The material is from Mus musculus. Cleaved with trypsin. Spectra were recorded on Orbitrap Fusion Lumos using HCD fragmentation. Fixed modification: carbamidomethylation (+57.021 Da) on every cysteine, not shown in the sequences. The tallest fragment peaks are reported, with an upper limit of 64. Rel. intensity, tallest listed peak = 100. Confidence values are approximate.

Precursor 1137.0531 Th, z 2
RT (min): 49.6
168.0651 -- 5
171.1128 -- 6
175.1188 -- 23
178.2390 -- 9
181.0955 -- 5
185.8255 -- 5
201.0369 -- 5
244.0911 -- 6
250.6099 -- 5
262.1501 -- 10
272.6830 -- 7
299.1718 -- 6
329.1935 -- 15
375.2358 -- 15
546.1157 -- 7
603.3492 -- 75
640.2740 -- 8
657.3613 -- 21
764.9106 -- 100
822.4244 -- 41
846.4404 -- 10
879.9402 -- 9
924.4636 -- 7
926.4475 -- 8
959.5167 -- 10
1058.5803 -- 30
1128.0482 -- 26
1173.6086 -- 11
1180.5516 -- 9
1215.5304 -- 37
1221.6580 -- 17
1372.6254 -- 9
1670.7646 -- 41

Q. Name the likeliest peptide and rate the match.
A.
#1 AVQSEDDARQDVIQDVEISR	0.99

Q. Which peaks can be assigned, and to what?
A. 764.9106: y13^2 | 603.3492: y5 | 1670.7646: b15 | 822.4244: y14^2 | 1215.5304: b11 | 1058.5803: y9 | 1128.0482: precursor-18^2 | 175.1188: y1 | 375.2358: y3 | 1173.6086: y10 | 959.5167: y8 | 262.1501: y2 | 846.4404: y7 | 879.9402: y15^2 | 299.1718: b3 | 244.0911: int QD | 171.1128: b2